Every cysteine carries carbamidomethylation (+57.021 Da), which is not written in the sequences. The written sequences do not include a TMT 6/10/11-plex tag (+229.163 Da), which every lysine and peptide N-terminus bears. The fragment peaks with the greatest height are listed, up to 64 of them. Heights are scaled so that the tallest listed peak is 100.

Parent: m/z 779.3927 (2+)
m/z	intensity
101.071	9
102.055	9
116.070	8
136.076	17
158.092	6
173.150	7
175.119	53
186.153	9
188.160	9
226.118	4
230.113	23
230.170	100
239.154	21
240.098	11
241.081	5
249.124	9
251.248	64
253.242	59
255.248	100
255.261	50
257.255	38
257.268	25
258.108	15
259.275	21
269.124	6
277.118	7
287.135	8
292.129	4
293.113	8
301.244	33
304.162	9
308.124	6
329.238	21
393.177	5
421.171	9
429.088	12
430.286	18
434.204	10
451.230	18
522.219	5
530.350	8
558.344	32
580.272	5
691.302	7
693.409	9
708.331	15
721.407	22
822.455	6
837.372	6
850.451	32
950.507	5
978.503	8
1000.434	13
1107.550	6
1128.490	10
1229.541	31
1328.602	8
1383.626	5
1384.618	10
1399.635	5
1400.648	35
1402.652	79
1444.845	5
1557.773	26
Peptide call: VTQYEQEFER, probability 99%
Modified residues: only the fixed ones; Chemical formula: C66[13C]4H105N16[15N]O23; Theoretical neutral mass: 1556.7674 Da; Intensity explained: 46%; Backbone bonds with an ion: 9 of 9; Protein: Sorting nexin-1 (A0A3Q2CTD2); Precursor neutral mass: 1556.771 Da; Order not shown by the fragments: none
Ion assignments: cleaved tag = 230.170 | y1 = 175.119 | a1 = 301.244 | b3 = 558.344 | b5 = 850.451 | y9 = 1229.541 | prec = 1557.773 | b4 = 721.407 | b1 = 329.238 | b2 = 430.286 | y3 = 451.230 | immonium Y = 136.076 | y5 = 708.331 | y7 = 1000.434 | y3-NH3 = 434.204 | y8 = 1128.490 | immonium E = 102.055 | immonium Q = 101.071 | int QYE = 421.171 | a4 = 693.409 | y2 = 304.162 | b6 = 978.503 | a3 = 530.350 | y2-NH3 = 287.135 | y5-NH3 = 691.302 | a5 = 822.455 | y6 = 837.372 | b7 = 1107.550 | y1-NH3 = 158.092 | int TQY = 393.177 | y4 = 580.272 | a6 = 950.507 | int TQYE = 522.219

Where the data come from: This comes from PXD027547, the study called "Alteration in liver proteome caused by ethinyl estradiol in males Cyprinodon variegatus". Material from Cyprinodon variegatus was analysed. The sample: run type: fraction series; material: liver; sex: male; TMT mix: 5 ethinyl estradiol 100 ng/L pools and 5 solvent control (DMSO) pools; time: 7 days exposure. The digesting enzyme was trypsin. Spectrometer: LTQ Orbitrap Elite.